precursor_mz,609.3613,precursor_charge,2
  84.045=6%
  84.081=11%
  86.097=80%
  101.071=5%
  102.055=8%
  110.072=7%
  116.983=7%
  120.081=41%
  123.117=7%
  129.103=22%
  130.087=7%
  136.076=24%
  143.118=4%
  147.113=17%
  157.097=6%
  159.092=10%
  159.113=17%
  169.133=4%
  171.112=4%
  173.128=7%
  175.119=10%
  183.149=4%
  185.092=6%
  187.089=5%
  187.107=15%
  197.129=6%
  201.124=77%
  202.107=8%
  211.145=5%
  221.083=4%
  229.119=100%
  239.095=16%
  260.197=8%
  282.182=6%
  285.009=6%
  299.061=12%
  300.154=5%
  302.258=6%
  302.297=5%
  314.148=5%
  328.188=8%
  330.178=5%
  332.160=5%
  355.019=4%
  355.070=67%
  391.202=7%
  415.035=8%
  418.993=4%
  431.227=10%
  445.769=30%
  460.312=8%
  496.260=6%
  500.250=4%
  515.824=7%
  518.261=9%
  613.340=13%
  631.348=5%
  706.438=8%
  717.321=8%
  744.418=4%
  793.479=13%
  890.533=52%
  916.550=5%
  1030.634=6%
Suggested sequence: DLVPSFVSILK
Certainty: near certain
PTMs: none; Calculated mass: 1216.7067 Da; Precursor error: +1.1 ppm; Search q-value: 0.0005; From protein: Coatomer protein complex, gamma sub-unit (CPC1, D7FX42); Protein positions: 216-226; Measured neutral mass: 1216.708 Da; Order not fixed by the main ion series: D1-L2, S5-V7, S8-I9
Annotated peaks: y1 at 147.11 | y2 at 260.20 | y4 at 460.31 | y7 at 793.48 | y8 at 890.53 | y8++ at 445.77 | b2 at 229.12 | b3 at 328.19 | y1-H2O at 129.10 | y1-NH3 at 130.09 | a2 at 201.12 | int. PS-CO at 157.10 | int. VS-CO at 159.11 | int. VP-CO at 169.13 | int. PS at 185.09 | int. VS at 187.11 | int. VP at 197.13 | int. PSF-H2O at 314.15 | int. PSF at 332.16 | int. VPSF at 431.23 | int. PSFVS at 518.26 | int. PSFVSI at 631.35 | imm. K-NH3 at 84.08 | imm. L/I at 86.10 | imm. F at 120.08

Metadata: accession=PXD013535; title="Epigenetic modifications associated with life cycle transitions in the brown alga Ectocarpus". Sample source (organism): Ectocarpus siliculosus. Sample details: strain: Ec32; material: histones from isolated nuclei; extract: acid-extracted histones, SDS-PAGE gel band, protease digest. For digestion, trypsin was used. Note that the data were acquired on Q Exactive HF-X with HCD fragmentation.